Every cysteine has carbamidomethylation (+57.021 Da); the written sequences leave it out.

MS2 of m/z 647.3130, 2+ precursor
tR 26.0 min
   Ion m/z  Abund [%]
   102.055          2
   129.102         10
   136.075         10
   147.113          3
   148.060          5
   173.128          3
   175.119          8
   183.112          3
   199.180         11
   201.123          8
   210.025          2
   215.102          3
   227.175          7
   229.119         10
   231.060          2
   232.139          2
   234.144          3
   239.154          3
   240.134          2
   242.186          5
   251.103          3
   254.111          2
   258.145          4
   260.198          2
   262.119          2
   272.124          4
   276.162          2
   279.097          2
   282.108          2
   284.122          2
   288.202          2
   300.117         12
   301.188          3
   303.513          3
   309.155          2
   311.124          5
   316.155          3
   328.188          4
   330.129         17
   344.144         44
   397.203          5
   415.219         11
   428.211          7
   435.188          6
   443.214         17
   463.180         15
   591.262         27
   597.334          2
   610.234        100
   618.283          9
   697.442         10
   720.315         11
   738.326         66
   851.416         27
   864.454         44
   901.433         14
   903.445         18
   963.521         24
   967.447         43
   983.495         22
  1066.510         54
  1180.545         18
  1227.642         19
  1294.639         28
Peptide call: IDDVIKPSDYE, 99%
Elemental formula: C57H88N12O22 | Backbone bonds with an ion: 8 of 10 | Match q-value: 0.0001 | Protein match: T-complex protein 1 subunit epsilon (CHLRE_03g156750v5, A8J7J2) | Location: 526-536 | Neutral mass: 1292.611 Da | Residues the ladder does not order: P7-D9
Ions assigned:
| m/z | ion |
|---|---|
| 610.234 | y5 |
| 738.326 | y6 |
| 344.144 | b3 |
| 851.416 | y7 |
| 983.495 | b9 |
| 1180.545 | y10 |
| 330.129 | internal-DDV |
| 443.214 | b4 |
| 463.180 | internal-PSDY |
| 300.117 | internal-PSD |
| 720.315 | y6-H2O |
| 415.219 | a4 |
| 136.075 | Y immonium |
| 229.119 | b2 |
| 201.123 | a2 |
| 428.211 | internal-KPSD |
| 311.124 | y2 |
| 148.060 | y1 |
| 242.186 | internal-IK |
| 328.188 | internal-DVI |
| 215.102 | internal-DV |
| 316.155 | a3 |
| 251.103 | internal-DY-CO |
| 282.108 | internal-PSD-H2O |
| 279.097 | internal-DY |
| 102.055 | E immonium |
| 231.060 | internal-DD |

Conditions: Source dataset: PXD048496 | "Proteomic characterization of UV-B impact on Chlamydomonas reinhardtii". Sample species: Chlamydomonas reinhardtii. Conditions of this sample: material: cells, membrane-enriched pellet; treatment: control (UV-B blocked); time: 16 h; medium: High Salt Medium. Proteolytic enzyme: trypsin. The data come from Q Exactive HF.